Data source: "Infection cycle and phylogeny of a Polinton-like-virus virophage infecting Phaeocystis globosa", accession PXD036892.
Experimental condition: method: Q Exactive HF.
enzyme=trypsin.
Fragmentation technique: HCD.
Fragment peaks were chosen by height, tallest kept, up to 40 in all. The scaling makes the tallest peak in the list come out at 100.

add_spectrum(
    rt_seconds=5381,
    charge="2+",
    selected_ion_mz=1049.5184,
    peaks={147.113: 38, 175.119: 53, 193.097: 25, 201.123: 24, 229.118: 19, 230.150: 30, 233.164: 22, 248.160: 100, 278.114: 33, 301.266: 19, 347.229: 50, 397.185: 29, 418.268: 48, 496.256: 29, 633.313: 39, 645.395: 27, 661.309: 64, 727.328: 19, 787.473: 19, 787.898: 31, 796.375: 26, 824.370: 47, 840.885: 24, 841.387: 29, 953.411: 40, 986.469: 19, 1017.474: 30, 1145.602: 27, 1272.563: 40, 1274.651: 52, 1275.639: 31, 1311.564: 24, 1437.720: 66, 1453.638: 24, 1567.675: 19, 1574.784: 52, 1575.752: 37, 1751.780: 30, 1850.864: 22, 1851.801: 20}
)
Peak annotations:
147.11  y1
248.16  y2
347.23  y3
418.27  y4
645.40  y6
787.47  y8
1145.60  y11
1274.65  y12
1437.72  y13
1574.78  y14
787.90  y14²⁺
278.11  b3
661.31  b6
824.37  b7
953.41  b8
1311.56  b11
1453.64  b13
727.33  b13²⁺
1567.68  b14
840.89  b15²⁺
1751.78  b16
1850.86  b17
230.15  y2-H2O
193.10  a2
633.31  a6
796.38  a7
201.12  VT internal
841.39  b15²⁺ M+1
Peptide call: GYGFVHYETQEAANLAVTK
Probability correct: 99%
Elemental formula: C95H140N24O30
Theoretical neutral mass: 2097.0167 Da
Precursor error: +2.6 ppm
Matched intensity: 75%
Bond coverage: 12 of 18
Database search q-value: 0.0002
Source protein: Polyadenylate-binding protein (PANT1444_LOCUS11531, A0A7S0ETD6)
Location: 84-102
Measured neutral mass: 2097.022 Da